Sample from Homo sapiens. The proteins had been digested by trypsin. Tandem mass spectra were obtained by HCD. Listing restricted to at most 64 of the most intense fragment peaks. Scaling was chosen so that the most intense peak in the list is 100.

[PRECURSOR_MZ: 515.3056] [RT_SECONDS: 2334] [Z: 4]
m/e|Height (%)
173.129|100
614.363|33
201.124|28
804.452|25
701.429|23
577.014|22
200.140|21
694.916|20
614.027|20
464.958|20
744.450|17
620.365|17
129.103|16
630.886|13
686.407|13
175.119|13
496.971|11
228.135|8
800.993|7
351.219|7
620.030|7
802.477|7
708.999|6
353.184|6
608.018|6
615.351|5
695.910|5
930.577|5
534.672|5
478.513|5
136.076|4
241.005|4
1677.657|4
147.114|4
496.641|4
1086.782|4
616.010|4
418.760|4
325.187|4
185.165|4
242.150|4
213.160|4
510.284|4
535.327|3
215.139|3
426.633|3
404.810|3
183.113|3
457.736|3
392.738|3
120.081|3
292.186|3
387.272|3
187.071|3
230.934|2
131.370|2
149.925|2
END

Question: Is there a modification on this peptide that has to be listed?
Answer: No modification to report.

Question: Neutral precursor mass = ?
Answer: Taking the proton mass 1.00728 off the m/z and then multiplying by 4 gives 2057.193 Da.

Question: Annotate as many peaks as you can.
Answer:
175.12 → y1 +R
701.43 → y6
351.22 → y6^2+
802.48 → y7 +T
930.58 → y8 +K
630.89 → y11^2+ +TTK
694.92 → y12^2+ +Q
744.45 → y13^2+ +V
496.64 → y13^3+
800.99 → y14^2+ +L
577.01 → y16^3+ +GA
620.03 → y17^3+ +E
201.12 → b2 +SL
392.74 → y7-H2O^2+
686.41 → y12-NH3^2+
183.11 → b2-H2O
173.13 → a2
185.17 → internal-LV-CO
187.07 → internal-EG
200.14 → internal-VQ-CO
213.16 → internal-LV
215.14 → internal-LT
228.14 → internal-VQ
242.15 → internal-GAL

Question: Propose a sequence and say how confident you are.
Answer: SLEGALVQTTKKTPSLTKR
P(correct): 99%

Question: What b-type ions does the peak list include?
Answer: b2.

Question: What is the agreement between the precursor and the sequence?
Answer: The expected m/z is 515.3034, making the error +4.3 ppm.

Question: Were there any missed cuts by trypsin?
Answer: 3 left uncut: after K11, K12 and K18.

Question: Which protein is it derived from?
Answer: Baculoviral IAP repeat-containing protein 8 (BIRC8, Q96P09), residues 86 to 104.